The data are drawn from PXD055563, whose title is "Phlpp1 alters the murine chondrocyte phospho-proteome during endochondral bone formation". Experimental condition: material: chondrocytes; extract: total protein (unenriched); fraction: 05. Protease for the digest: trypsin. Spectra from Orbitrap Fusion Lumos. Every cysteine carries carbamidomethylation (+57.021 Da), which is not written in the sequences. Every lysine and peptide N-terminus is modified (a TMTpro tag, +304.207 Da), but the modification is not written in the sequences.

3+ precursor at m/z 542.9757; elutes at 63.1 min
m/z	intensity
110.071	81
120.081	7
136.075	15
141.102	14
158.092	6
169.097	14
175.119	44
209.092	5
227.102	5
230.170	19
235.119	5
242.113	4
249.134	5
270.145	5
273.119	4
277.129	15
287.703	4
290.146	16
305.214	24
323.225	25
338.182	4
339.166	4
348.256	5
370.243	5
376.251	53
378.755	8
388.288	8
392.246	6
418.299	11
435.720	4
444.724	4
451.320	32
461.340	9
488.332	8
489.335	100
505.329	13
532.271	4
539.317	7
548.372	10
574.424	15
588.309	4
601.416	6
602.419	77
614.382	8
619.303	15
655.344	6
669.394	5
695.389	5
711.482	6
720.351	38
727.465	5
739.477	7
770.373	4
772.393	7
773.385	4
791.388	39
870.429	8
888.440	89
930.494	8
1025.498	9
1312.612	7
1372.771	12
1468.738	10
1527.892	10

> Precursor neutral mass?
In daltons, 1625.905, from (m/z − 1.00728) × 3.

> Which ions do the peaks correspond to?
175.119 y1 +R, 290.146 y2 +D, 532.271 y4 +LE, 619.303 y5 +S, 720.351 y6 +T, 791.388 y7 +A, 888.440 y8 +P, 444.724 y8^2, 1025.498 y9 +H, 376.251 b1 +A, 489.335 b2 +L, 602.419 b3 +I, 739.477 b4 +H, 370.243 b4^2, 669.394 b10^2, 158.092 y1-17, 273.119 y2-17, 773.385 y7-18, 870.429 y8-18, 435.720 y8-18^2, 539.317 b8-18^2, 348.256 a1, 461.340 a2, 574.424 a3, 711.482 a4, 141.102 internal-PA-28, 169.097 internal-PA, 235.119 internal-HP, 270.145 internal-PAT, 110.071 imm. H, 305.214 cleaved tag

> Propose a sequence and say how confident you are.
* ALIHPATSLEDR (prob. 0.99)

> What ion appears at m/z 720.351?
The peak at m/z 720.351 is assigned to y6, which represents the last 6 residues (TSLEDR), charge 1+.

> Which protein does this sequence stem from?
Protein Smaug homolog 1 (Samd4a, Q8CBY1), residues 129 to 140; number of other genes with the same peptide: 1.

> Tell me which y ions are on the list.
y1, y2, y4, y5, y6, y7, y8 and y9.